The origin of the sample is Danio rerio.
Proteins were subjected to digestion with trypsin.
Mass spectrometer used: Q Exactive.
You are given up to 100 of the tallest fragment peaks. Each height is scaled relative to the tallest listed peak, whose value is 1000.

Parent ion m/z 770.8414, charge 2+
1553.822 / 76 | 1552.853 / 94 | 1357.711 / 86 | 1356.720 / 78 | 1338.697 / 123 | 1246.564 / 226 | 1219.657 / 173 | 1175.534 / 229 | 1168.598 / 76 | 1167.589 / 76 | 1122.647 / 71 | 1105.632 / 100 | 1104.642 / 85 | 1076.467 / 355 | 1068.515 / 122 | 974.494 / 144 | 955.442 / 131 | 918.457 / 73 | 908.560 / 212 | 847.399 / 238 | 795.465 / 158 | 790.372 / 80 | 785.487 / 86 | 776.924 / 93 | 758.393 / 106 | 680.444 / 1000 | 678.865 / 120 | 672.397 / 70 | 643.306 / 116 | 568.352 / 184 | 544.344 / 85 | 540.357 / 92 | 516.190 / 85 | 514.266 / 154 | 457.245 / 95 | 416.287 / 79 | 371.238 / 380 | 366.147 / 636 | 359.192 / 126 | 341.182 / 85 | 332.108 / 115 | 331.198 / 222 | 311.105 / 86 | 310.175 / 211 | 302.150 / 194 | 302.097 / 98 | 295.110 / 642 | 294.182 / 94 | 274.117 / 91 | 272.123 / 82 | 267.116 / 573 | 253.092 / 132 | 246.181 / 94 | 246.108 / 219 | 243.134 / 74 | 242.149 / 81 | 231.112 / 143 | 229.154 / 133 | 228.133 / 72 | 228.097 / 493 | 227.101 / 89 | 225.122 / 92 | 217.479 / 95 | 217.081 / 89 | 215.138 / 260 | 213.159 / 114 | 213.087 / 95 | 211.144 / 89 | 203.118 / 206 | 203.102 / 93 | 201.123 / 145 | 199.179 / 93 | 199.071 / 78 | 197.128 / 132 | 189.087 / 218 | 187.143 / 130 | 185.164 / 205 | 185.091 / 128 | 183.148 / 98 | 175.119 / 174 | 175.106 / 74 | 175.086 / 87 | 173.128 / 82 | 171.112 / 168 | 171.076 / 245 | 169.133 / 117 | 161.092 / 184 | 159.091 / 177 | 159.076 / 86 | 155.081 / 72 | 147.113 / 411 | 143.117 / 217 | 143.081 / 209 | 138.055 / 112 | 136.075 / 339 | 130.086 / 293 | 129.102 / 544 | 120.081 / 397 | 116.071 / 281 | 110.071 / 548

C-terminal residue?
Lysine (K)

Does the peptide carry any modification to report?
Yes, the peptide bears oxidation on M1.

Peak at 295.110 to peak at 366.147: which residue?
That is a gap of 71.037, so it matches alanine (A) (residue mass 71.037).

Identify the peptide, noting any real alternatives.
M[+15.9949]FAVNDGFEGFYK (prob. 99%)

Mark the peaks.
b2+ = 295.110; b3+ = 366.147; a2+ = 267.116; y1-H2O+ = 129.102; y1+ = 147.113; imm F = 120.081; y9+ = 1076.467; imm Y = 136.075; y1-NH3+ = 130.086; y7+ = 847.399; y10+ = 1175.534; y11+ = 1246.564; y2+ = 310.175; b3-CH4SO+ = 302.150; y4+ = 514.266; b2-CH4SO+ = 231.112; y5+ = 643.306; y3+ = 457.245; y6+ = 790.372

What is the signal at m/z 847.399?
Ion y7+ is the peak at m/z 847.399: the last 7 residues (GFEGFYK), charge 1+.